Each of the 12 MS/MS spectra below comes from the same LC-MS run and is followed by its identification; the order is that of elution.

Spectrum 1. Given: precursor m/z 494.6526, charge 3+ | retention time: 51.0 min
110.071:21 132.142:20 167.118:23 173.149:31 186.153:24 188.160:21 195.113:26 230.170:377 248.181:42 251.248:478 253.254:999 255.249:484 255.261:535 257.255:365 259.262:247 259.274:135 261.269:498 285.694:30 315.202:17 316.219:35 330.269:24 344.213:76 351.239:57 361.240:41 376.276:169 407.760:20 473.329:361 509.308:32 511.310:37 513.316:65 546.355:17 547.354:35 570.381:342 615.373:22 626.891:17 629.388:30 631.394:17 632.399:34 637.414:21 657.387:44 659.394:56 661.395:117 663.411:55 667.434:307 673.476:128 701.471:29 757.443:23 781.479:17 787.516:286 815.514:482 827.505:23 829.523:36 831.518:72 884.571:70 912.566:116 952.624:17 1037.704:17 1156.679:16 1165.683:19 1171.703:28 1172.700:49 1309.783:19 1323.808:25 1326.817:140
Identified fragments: 376.28 = y1 +K[TMT6plex], 473.33 = y2 +P, 570.38 = y3 +P, 285.69 = y3++, 667.43 = y4 +P, 781.48 = y5 +N, 344.21 = b1 +[TMT6plex]-N, 701.47 = b2 +K[TMT6plex], 351.24 = b2++, 815.51 = b3 +N, 912.57 = b4 +P, 316.22 = a1, 673.48 = a2, 787.52 = a3, 884.57 = a4, 230.17 = whole tag
Matches: {"[TMT6plex]-NK[TMT6plex]NPPPK[TMT6plex]": "99%"}
Calculated mass: 1480.9334 Da | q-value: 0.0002 | From protein: Importin subunit alpha (MGAL_10B076265, A0A8B6CGX8)

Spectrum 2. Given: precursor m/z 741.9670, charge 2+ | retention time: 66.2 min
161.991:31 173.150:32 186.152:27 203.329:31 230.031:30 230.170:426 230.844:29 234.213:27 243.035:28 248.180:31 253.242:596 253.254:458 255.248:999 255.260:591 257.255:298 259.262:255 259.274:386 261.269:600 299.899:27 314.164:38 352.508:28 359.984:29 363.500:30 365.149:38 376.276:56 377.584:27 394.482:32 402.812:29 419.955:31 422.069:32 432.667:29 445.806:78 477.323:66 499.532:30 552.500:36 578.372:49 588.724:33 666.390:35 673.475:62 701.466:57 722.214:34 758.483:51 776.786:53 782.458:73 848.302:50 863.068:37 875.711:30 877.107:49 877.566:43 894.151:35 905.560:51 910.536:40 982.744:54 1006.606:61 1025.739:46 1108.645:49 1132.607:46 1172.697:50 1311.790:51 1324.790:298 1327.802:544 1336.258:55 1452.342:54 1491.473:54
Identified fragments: 376.28 = y1 +K[TMT6plex], 477.32 = y2 +T, 578.37 = y3 +T, 782.46 = y5 +GF, 701.47 = b2 +[TMT6plex]-NK[TMT6plex], 758.48 = b3 +G, 905.56 = b4 +F, 1006.61 = b5 +T, 673.48 = a2, 877.57 = a4, 230.17 = whole tag
Matches: {"[TMT6plex]-NK[TMT6plex]GFTTK[TMT6plex]": "90%"}
Calculated mass: 1481.9174 Da | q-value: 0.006

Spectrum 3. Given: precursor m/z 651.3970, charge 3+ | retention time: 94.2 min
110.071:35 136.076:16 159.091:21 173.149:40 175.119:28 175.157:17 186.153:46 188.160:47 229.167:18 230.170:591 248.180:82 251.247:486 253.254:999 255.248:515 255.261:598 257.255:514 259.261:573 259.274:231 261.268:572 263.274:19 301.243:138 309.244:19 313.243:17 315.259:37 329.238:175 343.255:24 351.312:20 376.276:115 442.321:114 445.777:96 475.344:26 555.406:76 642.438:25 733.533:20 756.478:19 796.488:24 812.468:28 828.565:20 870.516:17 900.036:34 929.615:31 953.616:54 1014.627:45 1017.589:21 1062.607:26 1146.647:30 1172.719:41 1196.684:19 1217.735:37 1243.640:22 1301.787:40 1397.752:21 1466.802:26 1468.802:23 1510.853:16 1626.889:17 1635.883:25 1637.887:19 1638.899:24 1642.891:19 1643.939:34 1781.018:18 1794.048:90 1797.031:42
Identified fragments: 376.28 = y1 +K[TMT6plex], 733.53 = y2 +K[TMT6plex], 953.62 = y4 +GY, 1196.68 = y6 +NE, 1510.85 = y9 +LSN, 812.47 = y10++ +L, 329.24 = b1 +[TMT6plex]-V, 442.32 = b2 +L, 555.41 = b3 +L, 642.44 = b4 +S, 756.48 = b5 +N, 870.52 = b6 +N, 301.24 = a1, 136.08 = Imm-Y, 230.17 = whole tag
Matches: {"[TMT6plex]-VLLSNNEGYK[TMT6plex]K[TMT6plex]": "90%"}
Calculated mass: 1951.1711 Da | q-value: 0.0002 | From protein: Nucleoprotein TPR (MGAL_10B042944, A0A8B6CXG1)

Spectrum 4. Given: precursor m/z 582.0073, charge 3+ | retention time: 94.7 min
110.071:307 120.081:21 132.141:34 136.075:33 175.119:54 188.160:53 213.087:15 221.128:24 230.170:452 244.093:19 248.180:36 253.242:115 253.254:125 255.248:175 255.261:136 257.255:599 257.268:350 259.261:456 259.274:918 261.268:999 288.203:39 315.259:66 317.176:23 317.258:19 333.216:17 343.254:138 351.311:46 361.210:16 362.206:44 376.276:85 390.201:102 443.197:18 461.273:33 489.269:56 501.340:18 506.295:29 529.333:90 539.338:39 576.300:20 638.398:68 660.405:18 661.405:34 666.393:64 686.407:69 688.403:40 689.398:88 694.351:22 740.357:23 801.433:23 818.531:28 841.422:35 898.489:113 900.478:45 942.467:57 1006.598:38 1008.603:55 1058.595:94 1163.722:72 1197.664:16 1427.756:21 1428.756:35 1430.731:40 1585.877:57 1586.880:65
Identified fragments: 376.28 = y1 +K[TMT6plex], 539.34 = y2 +Y, 686.41 = y3 +F, 801.43 = y4 +D, 898.49 = y5 +P, 390.20 = b1 +[TMT6plex]-C[Carbamidomethyl], 489.27 = b2 +V, 362.21 = a1, 461.27 = a2, 818.53 = a3, 120.08 = Imm-F, 136.08 = Imm-Y, 230.17 = whole tag
Matches: {"[TMT6plex]-C[Carbamidomethyl]VK[TMT6plex]PDFYK[TMT6plex]": "90%"}
Calculated mass: 1742.9998 Da | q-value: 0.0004 | From protein: Uncharacterized protein (MGAL_10B083541, A0A8B6H0J3)

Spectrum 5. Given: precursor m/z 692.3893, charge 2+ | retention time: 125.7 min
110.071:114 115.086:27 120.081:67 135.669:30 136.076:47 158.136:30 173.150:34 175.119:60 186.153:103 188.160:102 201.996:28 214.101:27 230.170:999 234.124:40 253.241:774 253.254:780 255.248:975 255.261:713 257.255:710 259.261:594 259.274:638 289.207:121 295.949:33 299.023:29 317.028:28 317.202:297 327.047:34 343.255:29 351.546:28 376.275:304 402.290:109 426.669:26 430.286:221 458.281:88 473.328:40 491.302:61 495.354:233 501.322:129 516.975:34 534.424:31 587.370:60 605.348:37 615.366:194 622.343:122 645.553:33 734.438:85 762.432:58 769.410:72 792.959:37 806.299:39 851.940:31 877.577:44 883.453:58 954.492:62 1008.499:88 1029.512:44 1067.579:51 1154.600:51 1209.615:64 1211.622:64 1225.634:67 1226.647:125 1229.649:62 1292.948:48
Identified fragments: 376.28 = y1 +K[TMT6plex], 491.30 = y2 +D, 622.34 = y3 +M, 769.41 = y4 +F, 883.45 = y5 +N, 954.49 = y6 +A, 1067.58 = y7 +L, 317.20 = b1 +[TMT6plex]-S, 430.29 = b2 +L, 501.32 = b3 +A, 615.37 = b4 +N, 762.43 = b5 +F, 1008.50 = b7 +MD, 289.21 = a1, 402.29 = a2, 473.33 = a3, 587.37 = a4, 734.44 = a5, 120.08 = Imm-F, 230.17 = whole tag
Matches: {"[TMT6plex]-SLANFMDK[TMT6plex]": "99%"}
Calculated mass: 1382.7634 Da | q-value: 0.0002 | From protein: Innexin (inx, A0A8B6GFC8)

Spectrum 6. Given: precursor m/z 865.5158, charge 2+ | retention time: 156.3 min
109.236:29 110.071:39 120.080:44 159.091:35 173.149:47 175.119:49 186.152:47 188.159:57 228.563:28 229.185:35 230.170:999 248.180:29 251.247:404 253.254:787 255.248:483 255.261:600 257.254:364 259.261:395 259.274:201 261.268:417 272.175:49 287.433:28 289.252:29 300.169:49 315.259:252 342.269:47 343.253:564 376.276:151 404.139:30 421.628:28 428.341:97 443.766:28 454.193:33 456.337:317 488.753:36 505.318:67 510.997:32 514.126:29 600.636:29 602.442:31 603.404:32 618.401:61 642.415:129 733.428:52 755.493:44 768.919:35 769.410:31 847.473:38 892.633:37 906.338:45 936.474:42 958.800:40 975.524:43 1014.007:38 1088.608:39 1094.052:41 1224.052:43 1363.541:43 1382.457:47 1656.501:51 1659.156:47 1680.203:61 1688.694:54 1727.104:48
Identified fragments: 376.28 = y1 +K[TMT6plex], 505.32 = y2 +E, 618.40 = y3 +I, 733.43 = y4 +D, 847.47 = y5 +N, 975.52 = y6 +Q, 1088.61 = y7 +L, 343.25 = b1 +[TMT6plex]-L, 456.34 = b2 +I, 642.42 = b3 +W, 755.49 = b4 +L, 315.26 = a1, 428.34 = a2, 159.09 = Imm-W, 230.17 = whole tag
Matches: {"[TMT6plex]-LIWLQNDIEK[TMT6plex]": "99%"}
Calculated mass: 1729.0180 Da | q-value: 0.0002 | From protein: Alpha-1,3-mannosyl-glycoprotein 2-beta-N-acetylglucosaminyltransferase (MGAL_10B033495, A0A8B6EXJ0)

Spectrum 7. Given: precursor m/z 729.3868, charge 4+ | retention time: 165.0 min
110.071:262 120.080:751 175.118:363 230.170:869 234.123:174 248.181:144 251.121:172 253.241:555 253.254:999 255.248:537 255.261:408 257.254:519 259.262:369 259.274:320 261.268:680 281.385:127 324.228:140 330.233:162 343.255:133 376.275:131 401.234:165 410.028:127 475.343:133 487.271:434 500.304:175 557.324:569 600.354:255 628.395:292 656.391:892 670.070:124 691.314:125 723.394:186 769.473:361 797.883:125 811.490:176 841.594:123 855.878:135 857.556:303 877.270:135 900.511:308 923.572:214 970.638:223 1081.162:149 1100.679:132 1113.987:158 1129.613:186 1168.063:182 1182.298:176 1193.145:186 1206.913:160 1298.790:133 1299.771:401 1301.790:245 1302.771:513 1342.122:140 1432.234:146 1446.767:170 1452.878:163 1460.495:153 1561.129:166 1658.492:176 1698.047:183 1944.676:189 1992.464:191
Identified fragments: 175.12 = y1 +R, 401.23 = b2 +[TMT6plex]-GN, 500.30 = b3 +V, 557.32 = b4 +G, 656.39 = b5 +V, 769.47 = b6 +I, 900.51 = b7 +M, 628.40 = a5, 120.08 = Imm-F, 230.17 = whole tag
Matches: {"[TMT6plex]-GNVGVIMFNFGEQEFVVNK[TMT6plex]GDR": "90%"}
Calculated mass: 2913.5213 Da | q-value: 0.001

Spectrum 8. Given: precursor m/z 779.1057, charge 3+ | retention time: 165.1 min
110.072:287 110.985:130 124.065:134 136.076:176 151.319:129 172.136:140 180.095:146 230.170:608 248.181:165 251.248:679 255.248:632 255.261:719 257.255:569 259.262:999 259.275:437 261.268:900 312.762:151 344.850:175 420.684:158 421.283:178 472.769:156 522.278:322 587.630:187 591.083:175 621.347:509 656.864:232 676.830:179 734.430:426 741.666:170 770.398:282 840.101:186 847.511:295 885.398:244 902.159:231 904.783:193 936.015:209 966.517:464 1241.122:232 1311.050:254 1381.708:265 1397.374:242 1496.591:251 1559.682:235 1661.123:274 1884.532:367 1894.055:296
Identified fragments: 770.40 = y7, 966.52 = y9 +PV, 522.28 = b2 +[TMT6plex]-YE, 621.35 = b3 +V, 734.43 = b4 +L, 847.51 = b5 +I, 136.08 = Imm-Y, 230.17 = whole tag
Matches: {"[TMT6plex]-YEVLILNPPTPVPC[Carbamidomethyl]PIAGR": "90%"}
Calculated mass: 2334.2973 Da | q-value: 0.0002 | From protein: Uncharacterized protein (MGAL_10B013248, A0A8B6HHL6)

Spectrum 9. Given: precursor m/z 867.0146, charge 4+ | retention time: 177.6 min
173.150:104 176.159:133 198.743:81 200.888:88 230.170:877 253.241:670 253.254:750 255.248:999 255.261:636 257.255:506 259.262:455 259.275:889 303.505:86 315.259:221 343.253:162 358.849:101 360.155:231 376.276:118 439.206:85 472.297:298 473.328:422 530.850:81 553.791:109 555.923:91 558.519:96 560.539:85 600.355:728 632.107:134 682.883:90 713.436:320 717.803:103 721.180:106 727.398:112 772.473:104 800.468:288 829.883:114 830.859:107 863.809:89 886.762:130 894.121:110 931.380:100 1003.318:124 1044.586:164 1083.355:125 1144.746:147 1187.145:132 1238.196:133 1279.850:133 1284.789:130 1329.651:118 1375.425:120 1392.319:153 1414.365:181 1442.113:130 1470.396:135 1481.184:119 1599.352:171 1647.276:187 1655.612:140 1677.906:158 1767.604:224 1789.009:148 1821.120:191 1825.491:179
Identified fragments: 376.28 = y1 +K[TMT6plex], 473.33 = y2 +P, 343.25 = b1 +[TMT6plex]-I, 472.30 = b2 +E, 600.36 = b3 +Q, 713.44 = b4 +I, 800.47 = b5 +S, 1044.59 = b7 +PF, 315.26 = a1, 772.47 = a5, 230.17 = whole tag
Matches: {"[TMT6plex]-IEQISPFPFDLVK[TMT6plex]EEIQK[TMT6plex]YPK[TMT6plex]": "90%"}
Calculated mass: 3464.0142 Da | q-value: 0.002 | From protein: 2-oxoglutarate dehydrogenase, mitochondrial (MGAL_10B090584, A0A8B6D0A9)

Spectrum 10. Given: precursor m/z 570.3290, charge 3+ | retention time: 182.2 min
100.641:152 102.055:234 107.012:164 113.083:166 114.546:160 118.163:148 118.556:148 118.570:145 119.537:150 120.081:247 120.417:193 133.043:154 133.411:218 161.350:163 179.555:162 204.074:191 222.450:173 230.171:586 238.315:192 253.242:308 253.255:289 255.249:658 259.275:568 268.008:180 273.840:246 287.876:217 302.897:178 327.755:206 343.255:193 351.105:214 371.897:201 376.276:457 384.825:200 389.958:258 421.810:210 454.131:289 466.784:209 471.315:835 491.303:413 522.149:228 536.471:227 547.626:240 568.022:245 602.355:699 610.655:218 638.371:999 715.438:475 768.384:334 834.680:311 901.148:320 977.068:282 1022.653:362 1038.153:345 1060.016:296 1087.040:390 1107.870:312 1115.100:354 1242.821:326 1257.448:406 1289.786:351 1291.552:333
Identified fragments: 376.28 = y1 +K[TMT6plex], 491.30 = y2 +D, 638.37 = y3 +F, 343.26 = b1 +[TMT6plex]-L, 471.32 = b2 +Q, 602.36 = b3 +M, 715.44 = b4 +L, 102.06 = Imm-E, 120.08 = Imm-F, 230.17 = whole tag
Matches: {"[TMT6plex]-LQMLENIFDK[TMT6plex]": "99%"}
Calculated mass: 1707.9635 Da | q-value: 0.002 | From protein: Leucine-rich PPR motif-containing protein, mitochondrial (MGAL_10B060224, A0A8B6CJW3)

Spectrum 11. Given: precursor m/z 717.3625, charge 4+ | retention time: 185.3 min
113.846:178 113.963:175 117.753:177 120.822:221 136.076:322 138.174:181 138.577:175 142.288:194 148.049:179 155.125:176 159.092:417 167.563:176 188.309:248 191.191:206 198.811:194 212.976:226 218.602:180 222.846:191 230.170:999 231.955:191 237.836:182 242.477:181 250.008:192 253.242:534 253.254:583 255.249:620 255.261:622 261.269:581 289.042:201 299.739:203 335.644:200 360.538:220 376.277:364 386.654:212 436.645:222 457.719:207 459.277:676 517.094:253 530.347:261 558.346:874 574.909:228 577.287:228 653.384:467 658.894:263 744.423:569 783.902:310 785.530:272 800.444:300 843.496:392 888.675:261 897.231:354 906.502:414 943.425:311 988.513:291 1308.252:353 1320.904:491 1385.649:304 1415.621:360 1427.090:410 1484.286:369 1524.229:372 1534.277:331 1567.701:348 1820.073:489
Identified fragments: 376.28 = y1 +K[TMT6plex], 653.38 = y4 +GGY, 459.28 = b3 +[TMT6plex]-AGT, 558.35 = b4 +V, 744.42 = b5 +W, 843.50 = b6 +V, 530.35 = a4, 136.08 = Imm-Y, 159.09 = Imm-W, 230.17 = whole tag
Matches: {"[TMT6plex]-AGTVWVNC[Carbamidomethyl]YDVFDAAAPFGGYK[TMT6plex]": "90%"}
Calculated mass: 2865.4202 Da | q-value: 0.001 | From protein: aldehyde dehydrogenase (NAD(+)) (MGAL_10B044664, A0A8B6CHV9)

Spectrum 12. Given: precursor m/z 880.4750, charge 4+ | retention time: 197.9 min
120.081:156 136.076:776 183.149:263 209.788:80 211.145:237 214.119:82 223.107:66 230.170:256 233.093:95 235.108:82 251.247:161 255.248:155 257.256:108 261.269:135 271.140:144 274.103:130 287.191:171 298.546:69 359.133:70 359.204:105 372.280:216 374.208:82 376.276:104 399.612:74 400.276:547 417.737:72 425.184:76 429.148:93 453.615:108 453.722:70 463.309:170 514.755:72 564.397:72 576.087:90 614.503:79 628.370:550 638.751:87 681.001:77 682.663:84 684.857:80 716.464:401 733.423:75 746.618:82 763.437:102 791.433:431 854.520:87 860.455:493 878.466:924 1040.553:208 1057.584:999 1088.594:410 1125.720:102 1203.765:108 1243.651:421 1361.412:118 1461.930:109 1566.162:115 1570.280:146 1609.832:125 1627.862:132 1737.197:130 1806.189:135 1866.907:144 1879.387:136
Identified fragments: 359.20 = y3 +PSR, 716.46 = y4 +K[TMT6plex], 1057.58 = y7 +PED, 287.19 = b1 +[TMT6plex]-G, 400.28 = b2 +I, 628.37 = b4 +PM, 791.43 = b5 +Y, 878.47 = b6 +S, 1088.59 = b8 +PL, 860.46 = b6-H2O, 372.28 = a2, 763.44 = a5, 183.15 = internal-IP-CO, 211.15 = internal-IP, 214.12 = internal-VN, 235.11 = internal-YA, 271.14 = internal-GVN, 274.10 = internal-SEG, 374.21 = internal-PLY, 136.08 = Imm-Y, 230.17 = whole tag
Matches: {"[TMT6plex]-GIPMYSPLYAASEGLLGVNIWPEDK[TMT6plex]PSR": "90%"}
Calculated mass: 3517.8685 Da | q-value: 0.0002 | From protein: GH3 domain-containing protein (MGAL_10B005434, A0A8B6HM57)

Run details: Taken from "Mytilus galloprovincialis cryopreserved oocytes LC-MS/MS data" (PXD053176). Taxonomy: Mytilus galloprovincialis. Sample conditions: material: oocytes; multiplexed conditions: seawater control, DMSO 1.5 M, ethylene glycol 1.5 M, each cryoprotectant with flash freezing or monitored slow freezing; fraction: 7. Enzyme: trypsin. Acquisition instrument: LTQ Orbitrap Elite.